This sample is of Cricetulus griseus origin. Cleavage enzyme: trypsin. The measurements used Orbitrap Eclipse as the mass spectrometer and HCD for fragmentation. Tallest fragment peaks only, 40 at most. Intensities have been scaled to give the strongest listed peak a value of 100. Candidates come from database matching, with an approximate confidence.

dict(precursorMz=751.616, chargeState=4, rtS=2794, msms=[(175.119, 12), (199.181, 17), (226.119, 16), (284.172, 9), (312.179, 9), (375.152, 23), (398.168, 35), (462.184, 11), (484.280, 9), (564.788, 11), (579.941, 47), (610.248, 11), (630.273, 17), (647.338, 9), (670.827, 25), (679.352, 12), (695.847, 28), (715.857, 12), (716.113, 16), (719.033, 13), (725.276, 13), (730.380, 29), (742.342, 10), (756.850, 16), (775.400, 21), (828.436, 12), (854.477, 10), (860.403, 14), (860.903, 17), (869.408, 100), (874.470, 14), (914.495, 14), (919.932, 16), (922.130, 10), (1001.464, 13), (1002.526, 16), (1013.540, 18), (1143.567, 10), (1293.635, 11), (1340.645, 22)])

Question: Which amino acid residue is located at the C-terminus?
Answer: That is lysine (K).

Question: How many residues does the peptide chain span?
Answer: The peptide is 26 residues long.

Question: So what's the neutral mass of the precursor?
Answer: Mass (neutral) 3002.435 Da, computed as (m/z − 1.00728) × 4.

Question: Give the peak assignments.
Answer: 284.17 (y2), 1013.54 (y9), 564.79 (y10^2+), 1340.65 (y12), 670.83 (y12^2+), 756.85 (y14^2+), 869.41 (y16^2+), 579.94 (y16^3+), 919.93 (y17^2+), 1001.46 (y18^2+), 484.28 (b4), 647.34 (b5), 775.40 (b6), 874.47 (b7), 1002.53 (b8), 860.40 (y16-18^2+), 199.18 (a2), 226.12 (internal PQ), 398.17 (internal PQGD), 610.25 (internal PQGDPD), 860.90 (y16-18^2+ M+1)

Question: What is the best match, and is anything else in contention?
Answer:
- ILQEYQVQYTPQGDPDN(deam)GKESQTVHK	98%

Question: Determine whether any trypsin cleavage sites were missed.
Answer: 1 found, after K19.